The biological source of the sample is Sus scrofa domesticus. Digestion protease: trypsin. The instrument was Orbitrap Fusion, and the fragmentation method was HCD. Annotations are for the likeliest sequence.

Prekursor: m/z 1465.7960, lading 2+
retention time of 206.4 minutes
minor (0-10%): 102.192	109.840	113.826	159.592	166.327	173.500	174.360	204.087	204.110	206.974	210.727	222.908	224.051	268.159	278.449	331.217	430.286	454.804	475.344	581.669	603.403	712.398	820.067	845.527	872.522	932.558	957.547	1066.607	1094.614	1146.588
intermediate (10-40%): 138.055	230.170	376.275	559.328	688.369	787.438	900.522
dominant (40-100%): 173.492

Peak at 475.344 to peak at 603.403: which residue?
Between the peaks lies a gap of 128.059, matching glutamine (Q), for which the residue mass is 128.059.

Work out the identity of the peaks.
y1: 376.275
y2: 475.344
y3: 603.403
y5: 845.527
y6: 932.558
b1: 331.217
b2: 430.286
b3: 559.328
b4: 688.369
b5: 787.438
b6: 900.522
b7: 957.547
a6: 872.522
intact tag: 230.170

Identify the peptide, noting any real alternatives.
- [+229.1629]-TVEEVLGHFGVNESTGLSLEQVK[+229.1629] [99%]